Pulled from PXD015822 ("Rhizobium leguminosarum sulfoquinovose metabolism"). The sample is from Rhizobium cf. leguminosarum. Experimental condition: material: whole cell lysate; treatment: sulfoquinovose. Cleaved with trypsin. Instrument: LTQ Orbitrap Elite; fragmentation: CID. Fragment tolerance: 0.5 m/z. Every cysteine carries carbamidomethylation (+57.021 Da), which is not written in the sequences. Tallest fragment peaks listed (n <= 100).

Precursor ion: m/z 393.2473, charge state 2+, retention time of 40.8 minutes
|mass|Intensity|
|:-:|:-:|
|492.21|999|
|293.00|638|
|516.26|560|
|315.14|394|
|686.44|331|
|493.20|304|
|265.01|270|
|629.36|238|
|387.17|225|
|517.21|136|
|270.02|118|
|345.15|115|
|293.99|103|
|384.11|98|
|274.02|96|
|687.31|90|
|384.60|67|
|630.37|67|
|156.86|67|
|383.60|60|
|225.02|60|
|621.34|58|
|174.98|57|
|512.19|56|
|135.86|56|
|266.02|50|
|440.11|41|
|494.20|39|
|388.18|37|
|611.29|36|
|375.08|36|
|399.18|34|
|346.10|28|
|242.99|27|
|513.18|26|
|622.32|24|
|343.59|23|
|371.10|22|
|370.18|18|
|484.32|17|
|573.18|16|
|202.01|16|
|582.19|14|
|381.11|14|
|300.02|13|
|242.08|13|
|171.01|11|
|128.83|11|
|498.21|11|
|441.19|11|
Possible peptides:
  VGIEIVR (confidence 99%)
Chemical formula: C35H64N10O10; Monoisotopic mass: 784.4807 Da; Precursor mass error: -0.8 ppm; Matched intensity: 44%; Cleavages seen: 6 of 6; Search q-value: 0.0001; Residues whose order the peaks leave open: none
What each peak is: y1 = 174.98, b3 = 270.02, y2 = 274.02, y5++ = 315.14, y6++ = 343.59, a4 = 371.10, precursor-H2O++ = 384.11, y3 = 387.17, y3 iso1 = 388.18, b4 = 399.18, b5 = 512.19, y4 = 516.26, y4 iso1 = 517.21, y5 = 629.36, y5 iso1 = 630.37, y6 = 686.44, y6 iso1 = 687.31